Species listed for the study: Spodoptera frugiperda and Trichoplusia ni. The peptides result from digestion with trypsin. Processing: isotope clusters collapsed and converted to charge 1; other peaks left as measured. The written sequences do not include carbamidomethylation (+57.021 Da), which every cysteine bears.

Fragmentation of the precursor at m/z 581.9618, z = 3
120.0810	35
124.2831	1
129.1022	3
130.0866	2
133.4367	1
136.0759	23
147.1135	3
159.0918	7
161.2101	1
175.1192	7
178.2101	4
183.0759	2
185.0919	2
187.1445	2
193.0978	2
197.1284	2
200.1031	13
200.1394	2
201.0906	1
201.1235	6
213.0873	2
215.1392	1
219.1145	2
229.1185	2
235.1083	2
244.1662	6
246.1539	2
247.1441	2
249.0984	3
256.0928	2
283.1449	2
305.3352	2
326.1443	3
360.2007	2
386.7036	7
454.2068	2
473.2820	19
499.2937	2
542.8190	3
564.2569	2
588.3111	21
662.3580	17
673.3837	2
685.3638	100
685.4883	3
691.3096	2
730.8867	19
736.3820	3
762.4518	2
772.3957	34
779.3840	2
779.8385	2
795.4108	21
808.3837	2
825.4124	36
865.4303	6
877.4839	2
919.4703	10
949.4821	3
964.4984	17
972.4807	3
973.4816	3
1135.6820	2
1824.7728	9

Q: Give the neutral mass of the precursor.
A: 1742.864 Da, calculated as (m/z − 1.00728) × 3.

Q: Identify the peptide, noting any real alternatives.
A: KQIEYYFSPDNLAR
Certainty: 99%

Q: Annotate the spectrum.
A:
120.0810,b2-18^2
136.0759,Y immonium
175.1192,y1
185.0919,int. SP
213.0873,int. PD
235.1083,int. FS
246.1539,y2
386.7036,y7^2
473.2820,y4
499.2937,b4
588.3111,y5
662.3580,b5
685.3638,y6
772.3957,y7
808.3837,y13^2
825.4124,b6
919.4703,y8
972.4807,b7
973.4816,b7+i

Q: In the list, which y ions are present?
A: y1, y2, y4, y5, y6, y7, y8 and y13.

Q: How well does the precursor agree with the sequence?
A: Compared with the calculated m/z (581.9615), the error amounts to +0.5 ppm.

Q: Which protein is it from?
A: La-related protein 1 isoform X1 (LOC118281112, A0A9R0E1W7, Spodoptera frugiperda), residues 488 to 501; it is shared, with other genes numbering 1.